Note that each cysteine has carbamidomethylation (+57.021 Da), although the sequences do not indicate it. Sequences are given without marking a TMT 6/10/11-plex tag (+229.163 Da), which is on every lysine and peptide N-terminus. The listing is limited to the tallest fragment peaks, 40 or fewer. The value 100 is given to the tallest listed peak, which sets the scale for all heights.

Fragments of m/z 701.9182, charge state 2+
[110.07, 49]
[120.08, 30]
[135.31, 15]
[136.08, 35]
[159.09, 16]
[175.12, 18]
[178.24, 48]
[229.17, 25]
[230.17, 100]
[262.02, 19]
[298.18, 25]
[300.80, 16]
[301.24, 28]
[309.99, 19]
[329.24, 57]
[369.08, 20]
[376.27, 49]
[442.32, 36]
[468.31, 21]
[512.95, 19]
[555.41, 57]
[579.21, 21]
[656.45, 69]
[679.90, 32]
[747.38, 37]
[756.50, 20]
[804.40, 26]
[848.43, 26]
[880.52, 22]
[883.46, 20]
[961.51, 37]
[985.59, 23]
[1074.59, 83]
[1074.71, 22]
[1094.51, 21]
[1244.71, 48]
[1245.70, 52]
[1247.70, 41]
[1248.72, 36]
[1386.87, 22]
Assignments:
y1	175.12
y7	747.38
y8	848.43
y9	961.51
y10	1074.59
b1	329.24
b2	442.32
b3	555.41
b4	656.45
b7	985.59
a1	301.24
whole tag	230.17
Match: VLLTPMTVGSR
ID confidence: confident, 99%
Modified residues: only the fixed ones; Calculated mass: 1401.8217 Da; Explained intensity: 42%; Bond coverage: 6 of 10; Protein: Collagen type XII alpha 1 chain (COL12A1, A0ABI7XGY5); Organism: Felis catus

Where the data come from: Species: Felis catus. The sample: material: kidney medulla. Protein digestion was performed with trypsin. The instrument used was Orbitrap Fusion Lumos.